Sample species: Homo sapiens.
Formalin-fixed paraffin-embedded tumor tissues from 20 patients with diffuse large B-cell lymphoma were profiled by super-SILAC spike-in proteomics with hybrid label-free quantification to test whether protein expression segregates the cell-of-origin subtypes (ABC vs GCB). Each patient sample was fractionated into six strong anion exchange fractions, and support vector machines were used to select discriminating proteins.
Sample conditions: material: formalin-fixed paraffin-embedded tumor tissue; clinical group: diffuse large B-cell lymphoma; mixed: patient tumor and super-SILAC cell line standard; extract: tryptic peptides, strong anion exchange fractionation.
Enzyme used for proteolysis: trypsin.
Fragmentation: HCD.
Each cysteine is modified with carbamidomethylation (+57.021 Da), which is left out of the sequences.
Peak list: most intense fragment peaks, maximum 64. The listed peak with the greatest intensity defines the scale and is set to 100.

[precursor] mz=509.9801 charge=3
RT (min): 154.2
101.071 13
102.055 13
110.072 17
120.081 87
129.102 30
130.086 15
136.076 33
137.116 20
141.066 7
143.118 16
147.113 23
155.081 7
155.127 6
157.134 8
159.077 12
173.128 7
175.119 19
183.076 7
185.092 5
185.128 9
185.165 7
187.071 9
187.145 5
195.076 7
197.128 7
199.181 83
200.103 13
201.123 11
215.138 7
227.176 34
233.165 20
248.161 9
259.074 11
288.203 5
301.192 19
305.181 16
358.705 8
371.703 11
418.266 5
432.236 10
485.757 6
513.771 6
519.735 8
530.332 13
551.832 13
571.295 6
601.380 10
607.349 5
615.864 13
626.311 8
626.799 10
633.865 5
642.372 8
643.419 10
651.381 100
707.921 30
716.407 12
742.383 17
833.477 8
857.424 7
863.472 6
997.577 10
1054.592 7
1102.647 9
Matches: {"LLAQTTLRNVLGTK": "99%"}
Elemental formula: C67H122N20O20; Mass error: +2.6 ppm; Share of listed intensity explained: 42%; Taxon: Homo sapiens; Measured neutral mass: 1526.918 Da; Order not fixed by the main ion series: T5-V10
Ions assigned:
101.07: imm. Q
129.10: y(1)-18
130.09: y(1)-17
147.11: y(1)
199.18: a(2)
201.12: y(4)-17^2
227.18: b(2)
248.16: y(2)
305.18: y(3)
418.27: y(4)
551.83: y(10)^2
607.35: y(11)-17^2
615.86: y(11)^2
642.37: y(12)-18^2
651.38: y(12)^2
707.92: y(13)^2